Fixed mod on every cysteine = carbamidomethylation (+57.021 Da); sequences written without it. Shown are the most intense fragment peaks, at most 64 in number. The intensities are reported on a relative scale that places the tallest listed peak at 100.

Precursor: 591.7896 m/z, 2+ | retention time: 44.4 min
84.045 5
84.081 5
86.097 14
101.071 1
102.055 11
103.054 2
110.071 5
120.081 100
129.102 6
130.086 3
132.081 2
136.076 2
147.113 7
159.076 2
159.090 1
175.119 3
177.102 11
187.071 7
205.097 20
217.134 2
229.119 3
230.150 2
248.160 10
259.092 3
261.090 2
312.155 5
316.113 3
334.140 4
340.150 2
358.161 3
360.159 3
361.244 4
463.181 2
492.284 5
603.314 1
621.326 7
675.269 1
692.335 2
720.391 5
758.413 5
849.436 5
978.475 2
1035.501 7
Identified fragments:
147.113 y1 +K
248.160 y2 +T
361.244 y3 +I
492.284 y4 +M
621.326 y5 +E
720.391 y6 +V
849.436 y7 +E
978.475 y8 +E
1035.501 y9 +G
205.097 b2 +FG
334.140 b3 +E
463.181 b4 +E
129.102 y1-H2O
130.086 y1-NH3
230.150 y2-H2O
603.314 y5-H2O
177.102 a2
159.076 internal GE-CO
187.071 internal GE
229.119 internal EV
259.092 internal EE
261.090 internal EM
316.113 internal GEE
340.150 internal EEV-H2O
358.161 internal EEV
360.159 internal VEM
84.045 immonium E-H2O
84.081 immonium K-NH3
86.097 immonium L/I
102.055 immonium E
120.081 immonium F
Candidates: {"FGEEVEMITK": "99%"}
Molecular formula: C52H83N11O18S
Mass error: +0.7 ppm
Intensity explained: 90%
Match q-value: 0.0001
Source protein: Chorismate synthase (aroC, P63610)
Residues: 308-317
Measured neutral mass: 1181.565 Da
Residues the ladder does not order: none

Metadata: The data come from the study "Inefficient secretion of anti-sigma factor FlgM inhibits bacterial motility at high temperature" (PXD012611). Source organism: Escherichia coli. Sample conditions: run type: fraction series; material: cells; pool: peptides of all growth temperatures (37°C and 42°C); extract: high pH reversed-phase peptide fraction. The protease here was trypsin. Spectrometer: Q Exactive.